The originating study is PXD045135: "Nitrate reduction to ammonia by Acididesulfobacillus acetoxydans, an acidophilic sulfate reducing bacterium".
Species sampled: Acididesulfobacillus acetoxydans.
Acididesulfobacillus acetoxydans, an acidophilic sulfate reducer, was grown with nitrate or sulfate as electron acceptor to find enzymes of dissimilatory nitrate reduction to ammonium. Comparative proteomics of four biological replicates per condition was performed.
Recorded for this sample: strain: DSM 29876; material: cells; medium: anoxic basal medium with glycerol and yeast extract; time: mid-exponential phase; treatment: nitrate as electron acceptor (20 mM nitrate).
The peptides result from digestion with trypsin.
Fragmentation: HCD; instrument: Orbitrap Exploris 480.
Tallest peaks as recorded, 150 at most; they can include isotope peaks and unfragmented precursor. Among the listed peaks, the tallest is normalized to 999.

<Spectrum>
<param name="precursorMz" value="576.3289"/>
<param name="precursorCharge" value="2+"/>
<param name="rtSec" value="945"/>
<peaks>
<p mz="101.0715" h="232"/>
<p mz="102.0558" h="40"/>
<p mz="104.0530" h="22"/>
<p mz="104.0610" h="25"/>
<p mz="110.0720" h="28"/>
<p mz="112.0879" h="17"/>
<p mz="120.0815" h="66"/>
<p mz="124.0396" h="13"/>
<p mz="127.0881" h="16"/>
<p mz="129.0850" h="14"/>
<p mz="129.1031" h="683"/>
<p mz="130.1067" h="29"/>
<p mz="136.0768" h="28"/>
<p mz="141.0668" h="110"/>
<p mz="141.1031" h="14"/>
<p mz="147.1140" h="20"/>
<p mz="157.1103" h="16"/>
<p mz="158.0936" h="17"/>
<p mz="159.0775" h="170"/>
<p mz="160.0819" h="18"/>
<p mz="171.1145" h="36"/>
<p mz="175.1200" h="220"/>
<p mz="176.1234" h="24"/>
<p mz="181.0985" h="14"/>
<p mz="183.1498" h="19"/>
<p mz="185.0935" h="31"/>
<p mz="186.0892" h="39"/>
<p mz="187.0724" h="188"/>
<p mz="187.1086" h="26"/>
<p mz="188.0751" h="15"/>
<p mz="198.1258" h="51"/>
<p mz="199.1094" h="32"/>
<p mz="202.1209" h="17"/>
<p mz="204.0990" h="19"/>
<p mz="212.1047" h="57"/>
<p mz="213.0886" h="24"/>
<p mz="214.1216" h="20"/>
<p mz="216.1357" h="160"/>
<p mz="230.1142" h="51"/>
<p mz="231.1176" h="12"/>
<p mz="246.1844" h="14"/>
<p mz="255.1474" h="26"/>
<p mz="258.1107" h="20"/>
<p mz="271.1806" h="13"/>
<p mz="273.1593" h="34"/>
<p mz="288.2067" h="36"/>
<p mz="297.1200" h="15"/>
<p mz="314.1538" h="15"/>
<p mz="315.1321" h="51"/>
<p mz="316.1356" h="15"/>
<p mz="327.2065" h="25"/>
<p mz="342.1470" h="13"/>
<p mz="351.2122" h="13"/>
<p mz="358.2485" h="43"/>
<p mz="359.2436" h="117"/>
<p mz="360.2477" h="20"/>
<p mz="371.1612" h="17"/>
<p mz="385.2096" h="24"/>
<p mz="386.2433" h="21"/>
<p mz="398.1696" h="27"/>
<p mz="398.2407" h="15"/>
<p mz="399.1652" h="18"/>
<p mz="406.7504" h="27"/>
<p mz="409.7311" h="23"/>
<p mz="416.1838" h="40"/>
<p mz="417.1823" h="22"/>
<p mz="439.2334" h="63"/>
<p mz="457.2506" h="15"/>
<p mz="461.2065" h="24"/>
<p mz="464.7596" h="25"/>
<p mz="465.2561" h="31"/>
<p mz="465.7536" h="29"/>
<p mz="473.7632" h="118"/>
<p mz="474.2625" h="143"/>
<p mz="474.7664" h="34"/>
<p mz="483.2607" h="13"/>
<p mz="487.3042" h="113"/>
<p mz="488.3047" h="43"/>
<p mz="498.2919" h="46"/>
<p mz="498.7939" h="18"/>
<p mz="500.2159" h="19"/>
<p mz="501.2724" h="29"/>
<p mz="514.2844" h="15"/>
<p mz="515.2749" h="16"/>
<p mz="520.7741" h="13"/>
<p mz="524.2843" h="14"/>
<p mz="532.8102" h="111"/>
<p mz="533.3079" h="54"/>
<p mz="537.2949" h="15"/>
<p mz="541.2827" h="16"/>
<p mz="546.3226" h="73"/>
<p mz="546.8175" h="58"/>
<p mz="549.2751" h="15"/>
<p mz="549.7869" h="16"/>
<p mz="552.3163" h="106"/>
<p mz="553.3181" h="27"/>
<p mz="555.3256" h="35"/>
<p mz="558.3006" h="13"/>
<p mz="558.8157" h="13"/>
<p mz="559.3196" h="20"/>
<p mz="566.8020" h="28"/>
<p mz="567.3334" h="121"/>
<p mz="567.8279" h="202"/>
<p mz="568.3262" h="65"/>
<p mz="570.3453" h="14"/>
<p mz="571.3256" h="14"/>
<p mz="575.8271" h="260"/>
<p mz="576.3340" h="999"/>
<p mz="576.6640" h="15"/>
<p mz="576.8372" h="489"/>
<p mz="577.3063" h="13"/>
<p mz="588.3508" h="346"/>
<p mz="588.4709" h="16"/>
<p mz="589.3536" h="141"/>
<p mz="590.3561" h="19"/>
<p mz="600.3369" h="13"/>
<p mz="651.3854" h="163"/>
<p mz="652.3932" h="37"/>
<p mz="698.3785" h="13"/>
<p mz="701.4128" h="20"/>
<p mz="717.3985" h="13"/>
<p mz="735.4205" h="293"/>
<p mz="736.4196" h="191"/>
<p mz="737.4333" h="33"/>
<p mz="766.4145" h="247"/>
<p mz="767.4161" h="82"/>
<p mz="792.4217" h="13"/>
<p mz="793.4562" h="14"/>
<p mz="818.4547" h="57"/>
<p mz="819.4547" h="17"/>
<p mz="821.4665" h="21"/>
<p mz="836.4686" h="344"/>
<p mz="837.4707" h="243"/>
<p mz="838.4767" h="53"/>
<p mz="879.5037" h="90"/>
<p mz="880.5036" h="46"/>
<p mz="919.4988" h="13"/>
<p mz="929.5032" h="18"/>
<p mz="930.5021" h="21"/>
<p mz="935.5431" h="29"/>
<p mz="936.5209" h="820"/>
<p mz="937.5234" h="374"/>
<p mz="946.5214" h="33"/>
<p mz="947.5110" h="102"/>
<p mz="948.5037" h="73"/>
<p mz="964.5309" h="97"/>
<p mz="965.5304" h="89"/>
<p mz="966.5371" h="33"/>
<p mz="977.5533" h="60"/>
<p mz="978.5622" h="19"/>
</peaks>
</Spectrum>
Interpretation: SKGLDVIYTR (very high)
Molecular formula: C51H86N14O16
Theoretical neutral mass: 1150.6346 Da
Precursor error: +7.5 ppm
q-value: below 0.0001
Organism: Acididesulfobacillus acetoxydans
Annotation:
* 175.12 = y1+
* 439.23 = y3+
* 552.32 = y4+
* 651.39 = y5+
* 766.41 = y6+
* 879.50 = y7+
* 936.52 = y8+
* 532.81 = y9++
* 216.14 = b2+
* 273.16 = b3+
* 386.24 = b4+
* 501.27 = b5+
* 600.34 = b6+
* 157.11 = y1-H2O+
* 158.09 = y1-NH3+
* 919.50 = y8-NH3+
* 198.13 = b2-H2O+
* 199.11 = b2-NH3+
* 255.15 = b3-H2O+
* 483.26 = b5-H2O+
* 358.25 = a4+
* 385.21 = int GLDV
* 112.09 = Imm-R-NH3
* 136.08 = Imm-Y
* 176.12 = y1+ iso1
* 533.31 = y9++ iso1
* 553.32 = y4+ iso1
* 652.39 = y5+ iso1
* 767.42 = y6+ iso1
* 880.50 = y7+ iso1
* 937.52 = y8+ iso1
Probably mixed in: GEQTFTQAIR [z=2] - b2+ 187.07, y2+ 288.21, b3+ 315.13, y3+ 359.24, y4+ 487.30, y5+ 588.35, y6+ 735.42, y7+ 836.47, y8+ 964.53